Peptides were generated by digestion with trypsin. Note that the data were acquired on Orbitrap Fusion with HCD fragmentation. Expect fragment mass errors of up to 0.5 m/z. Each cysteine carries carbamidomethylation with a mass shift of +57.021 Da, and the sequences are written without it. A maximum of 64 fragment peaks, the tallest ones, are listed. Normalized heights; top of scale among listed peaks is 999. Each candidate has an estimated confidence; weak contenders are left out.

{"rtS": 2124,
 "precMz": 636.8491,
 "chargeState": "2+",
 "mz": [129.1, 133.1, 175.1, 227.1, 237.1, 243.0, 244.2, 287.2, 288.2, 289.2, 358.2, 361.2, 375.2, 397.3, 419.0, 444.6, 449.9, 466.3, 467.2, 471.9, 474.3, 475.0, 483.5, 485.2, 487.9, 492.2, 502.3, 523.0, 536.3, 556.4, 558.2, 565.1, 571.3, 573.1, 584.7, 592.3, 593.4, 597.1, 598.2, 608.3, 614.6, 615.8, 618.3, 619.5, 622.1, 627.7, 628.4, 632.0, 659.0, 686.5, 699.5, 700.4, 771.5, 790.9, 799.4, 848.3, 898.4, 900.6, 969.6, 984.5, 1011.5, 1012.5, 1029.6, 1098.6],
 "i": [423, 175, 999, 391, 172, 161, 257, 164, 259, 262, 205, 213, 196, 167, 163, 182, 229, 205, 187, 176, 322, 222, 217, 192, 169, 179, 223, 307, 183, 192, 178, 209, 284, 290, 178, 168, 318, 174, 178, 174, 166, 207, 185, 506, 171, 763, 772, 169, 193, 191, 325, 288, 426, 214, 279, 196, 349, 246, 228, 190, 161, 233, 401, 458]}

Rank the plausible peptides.
SREEALIVAER (99%)

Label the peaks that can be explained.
[(175.1, "y1"), (227.1, "b2-NH3"), (244.2, "b2"), (287.2, "y2-NH3 or b5^2+"), (358.2, "y3-NH3"), (375.2, "y3"), (474.3, "y4"), (485.2, "b4-NH3"), (502.3, "b4"), (593.4, "y10^2+"), (627.7, "prec-H2O^2+"), (686.5, "b6"), (700.4, "y6"), (771.5, "y7"), (799.4, "b7"), (898.4, "b8"), (900.6, "y8"), (969.6, "b9"), (1011.5, "y9-H2O"), (1029.6, "y9"), (1098.6, "b10")]

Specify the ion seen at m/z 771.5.
The peak at m/z 771.5 is the ion y7, which here means the last 7 residues (ALIVAER), charge 1+.